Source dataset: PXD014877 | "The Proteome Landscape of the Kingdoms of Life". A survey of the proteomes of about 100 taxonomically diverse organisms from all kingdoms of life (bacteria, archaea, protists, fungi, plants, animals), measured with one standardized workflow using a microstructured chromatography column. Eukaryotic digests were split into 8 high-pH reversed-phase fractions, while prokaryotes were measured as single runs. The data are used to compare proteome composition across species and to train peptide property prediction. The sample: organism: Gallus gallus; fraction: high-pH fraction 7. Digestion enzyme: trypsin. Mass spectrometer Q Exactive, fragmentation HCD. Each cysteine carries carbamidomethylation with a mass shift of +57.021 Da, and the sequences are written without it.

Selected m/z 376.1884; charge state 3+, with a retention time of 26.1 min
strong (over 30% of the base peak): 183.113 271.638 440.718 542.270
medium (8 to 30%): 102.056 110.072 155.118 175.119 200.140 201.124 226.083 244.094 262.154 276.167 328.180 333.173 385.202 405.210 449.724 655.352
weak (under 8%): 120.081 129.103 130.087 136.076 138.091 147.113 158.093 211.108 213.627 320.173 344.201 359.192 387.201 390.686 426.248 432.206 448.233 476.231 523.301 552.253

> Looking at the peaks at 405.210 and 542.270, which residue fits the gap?
For a gap of 137.060, the match is histidine (H), with residue mass 137.059.

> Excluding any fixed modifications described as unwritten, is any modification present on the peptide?
The answer is no.

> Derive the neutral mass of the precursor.
1125.543 Da, i.e. (m/z − 1.00728) × 3.

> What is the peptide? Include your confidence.
EVENIHETR (confident)

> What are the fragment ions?
y_1 at 175.119 | y_2 at 276.167 | y_3 at 405.210 | y_4 at 542.270 | y_4++ at 271.638 | y_5 at 655.352 | y_5++ at 328.180 | y_6++ at 385.202 | y_7++ at 449.724 | y_8+++ at 333.173 | y_1-NH3 at 158.093 | y_3-H2O at 387.201 | y_7-H2O++ at 440.718 | b_2-H2O at 211.108 | a_1 at 102.056 | a_2 at 201.124 | int. EN-H2O at 226.083 | int. EN at 244.094 | immonium H at 110.072